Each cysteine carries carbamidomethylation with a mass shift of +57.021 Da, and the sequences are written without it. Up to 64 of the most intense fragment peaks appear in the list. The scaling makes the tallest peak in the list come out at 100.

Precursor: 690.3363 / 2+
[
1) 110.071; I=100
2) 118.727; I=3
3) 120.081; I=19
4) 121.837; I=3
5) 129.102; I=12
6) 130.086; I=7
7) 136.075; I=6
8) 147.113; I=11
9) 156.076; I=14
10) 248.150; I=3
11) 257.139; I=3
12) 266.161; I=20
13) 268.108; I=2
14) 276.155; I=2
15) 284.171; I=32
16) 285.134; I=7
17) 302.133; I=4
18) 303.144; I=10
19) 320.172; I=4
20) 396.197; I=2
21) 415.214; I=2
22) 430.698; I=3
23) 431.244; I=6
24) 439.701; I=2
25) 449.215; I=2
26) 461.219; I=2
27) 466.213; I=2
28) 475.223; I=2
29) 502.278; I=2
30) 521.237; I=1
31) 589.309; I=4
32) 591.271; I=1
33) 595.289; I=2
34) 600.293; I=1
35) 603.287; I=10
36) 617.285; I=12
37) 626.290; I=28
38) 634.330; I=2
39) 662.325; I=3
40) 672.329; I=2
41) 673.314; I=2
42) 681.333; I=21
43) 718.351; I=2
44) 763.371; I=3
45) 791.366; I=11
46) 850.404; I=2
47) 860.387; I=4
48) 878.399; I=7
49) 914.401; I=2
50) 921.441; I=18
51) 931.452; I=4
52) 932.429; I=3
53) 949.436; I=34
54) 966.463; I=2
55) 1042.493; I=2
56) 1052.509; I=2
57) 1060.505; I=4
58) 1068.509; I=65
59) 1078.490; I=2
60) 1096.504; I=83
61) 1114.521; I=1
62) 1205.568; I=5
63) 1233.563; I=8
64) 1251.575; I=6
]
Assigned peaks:
| m/z | ion |
|---|---|
| 147.113 | y(1)+ |
| 284.171 | y(2)+ |
| 431.244 | y(3)+ |
| 502.278 | y(4)+ |
| 589.309 | y(5)+ |
| 718.351 | y(6)+ |
| 1060.505 | y(10)+ |
| 320.172 | b(2)+ |
| 449.215 | b(3)+ |
| 662.325 | b(6)+ |
| 791.366 | b(7)+ |
| 878.399 | b(8)+ |
| 439.701 | b(8)++ |
| 949.436 | b(9)+ |
| 475.223 | b(9)++ |
| 1096.504 | b(10)+ |
| 1233.563 | b(11)+ |
| 617.285 | b(11)++ |
| 129.102 | y(1)-H2O+ |
| 130.086 | y(1)-NH3+ |
| 266.161 | y(2)-H2O+ |
| 1042.493 | y(10)-H2O+ |
| 600.293 | y(11)-NH3++ |
| 303.144 | b(2)-NH3+ |
| 860.387 | b(8)-H2O+ |
| 430.698 | b(8)-H2O++ |
| 466.213 | b(9)-H2O++ |
| 1078.490 | b(10)-H2O+ |
| 634.330 | a(6)+ |
| 763.371 | a(7)+ |
| 850.404 | a(8)+ |
| 921.441 | a(9)+ |
| 1068.509 | a(10)+ |
| 1205.568 | a(11)+ |
| 681.333 | parent-H2O++ |
| 257.139 | internal FH-CO |
| 285.134 | internal FH |
| 110.071 | imm. H |
| 120.081 | imm. F |
| 136.075 | imm. Y |
Top candidate: YREGGVESAFHK
Chance of being right: 0.99
PTMs: none
Formula: C61H90N18O19
Theoretical neutral mass: 1378.6630 Da
Precursor mass error: -3.6 ppm
Intensity explained: 84%
From protein: Macrophage-capping protein (Capg, P24452)
Residues: 117-128
Neutral mass: 1378.658 Da
Stretches of unproven order: Y1-R2, G4-V6

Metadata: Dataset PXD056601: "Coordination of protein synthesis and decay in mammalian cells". Organism of origin: Mus musculus. Peptides were generated by digestion with trypsin. Run on Orbitrap Exploris 480, fragmented with HCD.